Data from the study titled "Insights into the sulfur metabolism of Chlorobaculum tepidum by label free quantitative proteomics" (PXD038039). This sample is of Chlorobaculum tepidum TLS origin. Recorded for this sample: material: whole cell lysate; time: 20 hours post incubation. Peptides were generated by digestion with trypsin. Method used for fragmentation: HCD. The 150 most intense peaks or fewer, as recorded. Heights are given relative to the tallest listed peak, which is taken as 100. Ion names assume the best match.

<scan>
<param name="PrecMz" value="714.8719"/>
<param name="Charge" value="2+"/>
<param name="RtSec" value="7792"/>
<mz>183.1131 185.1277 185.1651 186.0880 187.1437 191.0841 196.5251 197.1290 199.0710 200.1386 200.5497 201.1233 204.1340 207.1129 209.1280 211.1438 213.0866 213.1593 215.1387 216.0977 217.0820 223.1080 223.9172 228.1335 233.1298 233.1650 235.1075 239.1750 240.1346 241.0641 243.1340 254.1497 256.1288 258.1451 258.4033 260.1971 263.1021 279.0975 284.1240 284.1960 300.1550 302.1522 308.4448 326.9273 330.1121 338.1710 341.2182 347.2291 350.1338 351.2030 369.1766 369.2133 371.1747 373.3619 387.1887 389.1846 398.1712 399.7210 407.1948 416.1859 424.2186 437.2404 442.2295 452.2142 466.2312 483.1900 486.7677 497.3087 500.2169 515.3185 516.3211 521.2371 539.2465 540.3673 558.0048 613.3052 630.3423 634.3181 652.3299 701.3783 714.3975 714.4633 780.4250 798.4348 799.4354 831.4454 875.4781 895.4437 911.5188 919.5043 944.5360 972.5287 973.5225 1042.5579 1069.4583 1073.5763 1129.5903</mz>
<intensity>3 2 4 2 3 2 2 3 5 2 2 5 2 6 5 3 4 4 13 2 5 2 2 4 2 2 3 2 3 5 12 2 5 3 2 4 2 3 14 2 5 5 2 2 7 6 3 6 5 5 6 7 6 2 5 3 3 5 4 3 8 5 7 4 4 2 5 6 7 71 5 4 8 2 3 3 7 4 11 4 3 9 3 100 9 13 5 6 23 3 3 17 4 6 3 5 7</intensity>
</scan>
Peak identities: 260.1971 = y2 +LK; 347.2291 = y3 +S; 515.3185 = y5 +PA; 630.3423 = y6 +D; 701.3783 = y7 +A; 798.4348 = y8 +P; 399.7210 = y8++; 911.5188 = y9 +L; 1042.5579 = y10 +M; 1129.5903 = y11 +S; 300.1550 = b3 +GLE; 387.1887 = b4 +S; 497.3087 = y5-H2O; 780.4250 = y8-H2O; 369.1766 = b4-H2O; 500.2169 = b5-H2O; 613.3052 = b6-H2O; 183.1131 = int. SL-H2O; 199.0710 = int. ES-H2O; 201.1233 = int. SL; 211.1438 = int. LP; 213.0866 = int. DP; 215.1387 = int. LE-CO; 217.0820 = int. ES; 243.1340 = int. LE; 256.1288 = int. PAS; 284.1240 = int. PAD; 369.2133 = int. PASL; 452.2142 = int. PADPA; 539.2465 = int. PADPAS; 516.3211 = y5 isotope; 799.4354 = y8 isotope
Matches: {"GLESMLPADPASLK": 0.99}
Modifications: none
Elemental formula: C62H105N15O21S
Matched intensity: 59%
Bonds covered: 9 of 13
From protein: Uncharacterized protein (CT1940, Q8KB51)
Observed mass: 1427.729 Da